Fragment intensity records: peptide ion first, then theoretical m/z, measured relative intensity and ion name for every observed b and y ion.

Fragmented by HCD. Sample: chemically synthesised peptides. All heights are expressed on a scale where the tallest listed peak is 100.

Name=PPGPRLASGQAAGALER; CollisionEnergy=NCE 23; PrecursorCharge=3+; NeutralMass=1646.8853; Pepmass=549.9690
| m/z | INTENSITY | Annotation |
| :-: | :-: | :-: |
| 175.119 | 8 | y1 |
| 195.113 | 2 | b2 |
| 304.162 | 1 | y2 |
| 308.674 | 5 | y6(2+) |
| 344.193 | 4 | y7(2+) |
| 388.724 | 1 | b8(2+) |
| 417.246 | 10 | y3 |
| 481.264 | 36 | b10(2+) |
| 488.283 | 4 | y4 |
| 516.783 | 41 | b11(2+) |
| 545.304 | 51 | y5 |
| 552.301 | 44 | b12(2+) |
| 580.812 | 6 | b13(2+) |
| 616.341 | 41 | y6 |
| 672.873 | 2 | b15(2+) |
| 687.378 | 27 | y7 |
| 698.886 | 1 | y14(2+) |
| 727.397 | 21 | y15(2+) |
| 737.394 | 11 | b16(2+) |
| 775.924 | 100 | y16(2+) |
| 833.463 | 2 | b9 |
| 961.521 | 5 | b10 |
| 1032.558 | 2 | b11 |
$$$$

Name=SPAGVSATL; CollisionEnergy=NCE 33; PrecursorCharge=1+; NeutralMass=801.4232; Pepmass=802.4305
| m/z | INTENSITY | Annotation |
| :-: | :-: | :-: |
| 185.092 | 19 | b2 |
| 233.150 | 11 | y2 |
| 256.129 | 24 | b3 |
| 304.187 | 2 | y3 |
| 313.151 | 100 | b4 |
| 391.219 | 1 | y4 |
| 412.219 | 62 | b5 |
| 499.251 | 16 | b6 |
| 570.288 | 11 | b7 |
| 671.336 | 5 | b8 |
| 715.398 | 3 | y8 |
$$$$

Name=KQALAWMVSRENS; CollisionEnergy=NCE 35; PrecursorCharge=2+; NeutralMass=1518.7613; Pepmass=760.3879
| m/z | INTENSITY | Annotation |
| :-: | :-: | :-: |
| 220.093 | 1 | y2 |
| 257.161 | 28 | b2 |
| 328.198 | 31 | b3 |
| 349.135 | 1 | y3 |
| 441.282 | 15 | b4 |
| 505.237 | 12 | y4 |
| 512.319 | 15 | b5 |
| 592.269 | 33 | y5 |
| 650.845 | 3 | b11(2+) |
| 691.337 | 41 | y6 |
| 698.398 | 6 | b6 |
| 707.867 | 5 | b12(2+) |
| 822.377 | 73 | y7 |
| 829.439 | 4 | b7 |
| 928.507 | 4 | b8 |
| 1008.457 | 95 | y8 |
| 1079.494 | 100 | y9 |
| 1192.578 | 44 | y10 |
| 1263.615 | 81 | y11 |
| 1391.674 | 23 | y12 |
$$$$

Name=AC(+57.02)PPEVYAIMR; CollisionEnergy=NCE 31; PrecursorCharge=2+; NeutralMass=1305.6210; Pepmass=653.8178
| m/z | INTENSITY | Annotation |
| :-: | :-: | :-: |
| 175.119 | 2 | y1 |
| 232.075 | 10 | b2 |
| 489.758 | 19 | y8(2+) |
| 538.284 | 100 | y9(2+) |
| 653.344 | 6 | y5 |
| 752.412 | 6 | y6 |
| 881.455 | 5 | y7 |
| 978.508 | 19 | y8 |
| 1075.560 | 35 | y9 |
$$$$

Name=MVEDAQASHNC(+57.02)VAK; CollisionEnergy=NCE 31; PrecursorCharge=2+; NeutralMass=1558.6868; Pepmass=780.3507
| m/z | INTENSITY | Annotation |
| :-: | :-: | :-: |
| 147.113 | 26 | y1 |
| 218.150 | 43 | y2 |
| 231.116 | 83 | b2 |
| 317.218 | 9 | y3 |
| 360.159 | 17 | b3 |
| 475.186 | 30 | b4 |
| 477.249 | 17 | y4 |
| 543.261 | 35 | y10(2+) |
| 546.223 | 26 | b5 |
| 591.292 | 30 | y5 |
| 600.775 | 35 | y11(2+) |
| 622.245 | 13 | b11(2+) |
| 665.296 | 100 | y12(2+) |
| 674.281 | 13 | b6 |
| 714.830 | 35 | y13(2+) |
| 728.351 | 39 | y6 |
| 745.319 | 13 | b7 |
| 815.383 | 83 | y7 |
| 886.420 | 96 | y8 |
| 969.409 | 4 | b9 |
| 1014.479 | 43 | y9 |
| 1083.452 | 9 | b10 |
| 1085.516 | 39 | y10 |
| 1200.543 | 39 | y11 |
| 1243.483 | 9 | b11 |
| 1329.585 | 52 | y12 |
| 1342.551 | 17 | b12 |
| 1413.589 | 13 | b13 |
$$$$

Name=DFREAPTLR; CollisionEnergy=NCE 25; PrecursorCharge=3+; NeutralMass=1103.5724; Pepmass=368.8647
| m/z | INTENSITY | Annotation |
| :-: | :-: | :-: |
| 175.119 | 13 | y1 |
| 210.106 | 1 | b3(2+) |
| 243.655 | 58 | y4(2+) |
| 263.103 | 3 | b2 |
| 274.627 | 9 | b4(2+) |
| 288.203 | 19 | y2 |
| 310.145 | 7 | b5(2+) |
| 358.672 | 3 | b6(2+) |
| 389.251 | 57 | y3 |
| 419.204 | 11 | b3 |
| 421.746 | 19 | y7(2+) |
| 486.303 | 100 | y4 |
| 495.280 | 7 | y8(2+) |
| 548.246 | 44 | b4 |
| 557.341 | 2 | y5 |
| 619.283 | 49 | b5 |
$$$$

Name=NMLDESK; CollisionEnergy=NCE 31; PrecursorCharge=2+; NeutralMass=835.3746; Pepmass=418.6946
| m/z | INTENSITY | Annotation |
| :-: | :-: | :-: |
| 147.113 | 39 | y1 |
| 234.145 | 70 | y2 |
| 246.091 | 15 | b2 |
| 359.175 | 4 | b3 |
| 363.187 | 25 | y3 |
| 478.214 | 76 | y4 |
| 591.298 | 100 | y5 |
| 722.339 | 14 | y6 |
$$$$

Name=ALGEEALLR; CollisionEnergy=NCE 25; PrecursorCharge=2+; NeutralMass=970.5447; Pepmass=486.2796
| m/z | INTENSITY | Annotation |
| :-: | :-: | :-: |
| 175.119 | 3 | y1 |
| 185.128 | 35 | b2 |
| 242.150 | 5 | b3 |
| 288.203 | 4 | y2 |
| 371.193 | 4 | b4 |
| 394.219 | 2 | y7(2+) |
| 401.287 | 4 | y3 |
| 450.761 | 12 | y8(2+) |
| 472.324 | 10 | y4 |
| 500.235 | 2 | b5 |
| 601.367 | 18 | y5 |
| 730.409 | 7 | y6 |
| 787.431 | 100 | y7 |
| 900.515 | 1 | y8 |
$$$$

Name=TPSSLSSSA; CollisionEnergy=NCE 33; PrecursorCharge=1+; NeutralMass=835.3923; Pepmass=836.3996
| m/z | INTENSITY | Annotation |
| :-: | :-: | :-: |
| 199.108 | 89 | b2 |
| 286.140 | 47 | b3 |
| 373.172 | 100 | b4 |
| 486.256 | 78 | b5 |
| 573.288 | 73 | b6 |
| 735.352 | 32 | y8 |
$$$$

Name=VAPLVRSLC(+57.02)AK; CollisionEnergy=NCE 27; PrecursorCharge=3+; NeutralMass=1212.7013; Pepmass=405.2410
| m/z | INTENSITY | Annotation |
| :-: | :-: | :-: |
| 147.113 | 5 | y1 |
| 171.113 | 12 | b2 |
| 218.150 | 3 | y2 |
| 378.181 | 2 | y3 |
| 417.237 | 10 | y7(2+) |
| 473.779 | 19 | y8(2+) |
| 522.305 | 100 | y9(2+) |
| 557.824 | 21 | y10(2+) |
| 833.466 | 3 | y7 |
| 946.550 | 2 | y8 |
$$$$

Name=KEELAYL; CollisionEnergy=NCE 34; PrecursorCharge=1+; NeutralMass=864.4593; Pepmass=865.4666
| m/z | INTENSITY | Annotation |
| :-: | :-: | :-: |
| 258.145 | 59 | b2 |
| 295.165 | 27 | y2 |
| 366.202 | 4 | y3 |
| 387.187 | 55 | b3 |
| 500.271 | 47 | b4 |
| 571.309 | 100 | b5 |
| 734.372 | 63 | b6 |
$$$$